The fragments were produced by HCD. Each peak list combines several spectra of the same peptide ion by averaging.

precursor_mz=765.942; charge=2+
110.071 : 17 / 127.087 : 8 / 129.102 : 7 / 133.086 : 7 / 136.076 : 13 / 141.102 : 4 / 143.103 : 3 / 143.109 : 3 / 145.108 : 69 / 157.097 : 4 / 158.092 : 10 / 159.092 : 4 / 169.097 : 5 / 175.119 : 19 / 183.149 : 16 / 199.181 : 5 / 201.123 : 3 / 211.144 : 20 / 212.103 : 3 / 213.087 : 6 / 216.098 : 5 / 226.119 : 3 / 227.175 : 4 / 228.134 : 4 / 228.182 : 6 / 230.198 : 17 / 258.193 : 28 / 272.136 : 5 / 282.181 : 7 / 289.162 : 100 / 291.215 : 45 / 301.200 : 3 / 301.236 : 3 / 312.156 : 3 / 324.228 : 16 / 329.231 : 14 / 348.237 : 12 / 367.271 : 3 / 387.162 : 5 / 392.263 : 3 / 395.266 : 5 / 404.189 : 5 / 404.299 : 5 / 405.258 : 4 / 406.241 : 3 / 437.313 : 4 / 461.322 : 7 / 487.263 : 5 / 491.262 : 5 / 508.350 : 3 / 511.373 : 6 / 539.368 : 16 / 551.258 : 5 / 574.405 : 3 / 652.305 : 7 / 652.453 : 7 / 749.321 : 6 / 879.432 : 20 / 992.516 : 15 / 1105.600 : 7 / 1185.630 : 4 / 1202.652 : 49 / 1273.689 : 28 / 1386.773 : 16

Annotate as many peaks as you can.
141.10 [internal-AP-CO]; 145.11 [tag ion]; 158.09 [y1-NH3]; 169.10 [internal-AP]; 175.12 [y1]; 183.15 [internal-PL-CO]; 199.18 [internal-LL-CO]; 211.14 [internal-PL]; 216.10 [internal-NT]; 227.18 [internal-LL]; 228.13 [internal-LN]; 230.20 [a1]; 258.19 [b1]; 272.14 [y3-NH3]; 282.18 [internal-APL]; 289.16 [y3]; 301.24 [a2]; 324.23 [internal-PLL]; 329.23 [b2]; 387.16 [y4-NH3]; 395.27 [internal-APLL]; 404.19 [y4]; 437.31 [internal-PLLL]; 511.37 [a4]; 539.37 [b4]; 551.26 [y5]; 652.31 [y6]; 652.45 [b5]; 749.32 [y7-NH3]; 879.43 [y8]; 992.52 [y9]; 1105.60 [y10]; 1185.63 [y11-NH3]; 1202.65 [y11]; 1273.69 [y12]

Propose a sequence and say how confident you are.
(itraq4)-IAPLLLNTFDGGR
Match confidence: very strong